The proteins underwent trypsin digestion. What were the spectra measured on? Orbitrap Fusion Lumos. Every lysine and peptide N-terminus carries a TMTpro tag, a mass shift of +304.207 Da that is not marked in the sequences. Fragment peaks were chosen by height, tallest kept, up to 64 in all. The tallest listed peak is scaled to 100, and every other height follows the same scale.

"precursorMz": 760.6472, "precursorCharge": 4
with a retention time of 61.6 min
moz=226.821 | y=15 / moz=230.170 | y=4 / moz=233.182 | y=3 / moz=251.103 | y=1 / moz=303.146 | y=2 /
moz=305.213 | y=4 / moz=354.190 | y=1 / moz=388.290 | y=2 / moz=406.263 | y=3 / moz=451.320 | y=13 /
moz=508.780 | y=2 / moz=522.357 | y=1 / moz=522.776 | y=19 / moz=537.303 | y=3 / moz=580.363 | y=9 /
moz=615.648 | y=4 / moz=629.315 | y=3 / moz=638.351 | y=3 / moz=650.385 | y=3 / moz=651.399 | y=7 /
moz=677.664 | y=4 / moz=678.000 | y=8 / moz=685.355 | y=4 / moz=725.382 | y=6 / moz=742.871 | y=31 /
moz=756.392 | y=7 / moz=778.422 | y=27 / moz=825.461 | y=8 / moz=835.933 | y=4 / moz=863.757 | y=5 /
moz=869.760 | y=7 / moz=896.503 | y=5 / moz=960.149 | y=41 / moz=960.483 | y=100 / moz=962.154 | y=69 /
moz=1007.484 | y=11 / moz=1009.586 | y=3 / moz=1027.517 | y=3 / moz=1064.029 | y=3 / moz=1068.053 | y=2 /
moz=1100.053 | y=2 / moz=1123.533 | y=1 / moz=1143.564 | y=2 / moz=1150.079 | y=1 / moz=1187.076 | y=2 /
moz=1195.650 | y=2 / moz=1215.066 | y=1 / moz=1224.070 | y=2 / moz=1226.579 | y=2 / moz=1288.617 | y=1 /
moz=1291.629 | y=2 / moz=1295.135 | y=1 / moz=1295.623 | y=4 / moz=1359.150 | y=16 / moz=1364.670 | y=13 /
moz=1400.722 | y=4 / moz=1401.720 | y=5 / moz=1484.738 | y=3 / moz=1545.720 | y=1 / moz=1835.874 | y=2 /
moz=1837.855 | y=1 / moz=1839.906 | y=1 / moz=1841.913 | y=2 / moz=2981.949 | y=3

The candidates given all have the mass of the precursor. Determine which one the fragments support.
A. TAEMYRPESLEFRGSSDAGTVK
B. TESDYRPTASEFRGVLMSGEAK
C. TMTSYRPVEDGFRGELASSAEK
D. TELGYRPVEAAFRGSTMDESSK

C

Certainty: 0.99
Fragment matches:
742.871,b10++
778.422,y12++
522.776,b6++
451.320,y1
1007.484,b15-NH3++
580.363,y2
825.461,y5
678.000,b15+++ M+1
651.399,y3
756.392,prec-NH3++++
725.382,b4
896.503,y6
863.757,b21+++
677.664,b15+++
835.933,y13++
305.213,intact tag
685.355,b9++
615.648,b13+++
1027.517,b6-NH3
638.351,b3
1009.586,y7
1064.029,b16-NH3++
537.303,b2
1484.738,b10
406.263,b1
1068.053,y17-NH3++
1195.650,y9
1295.135,b21++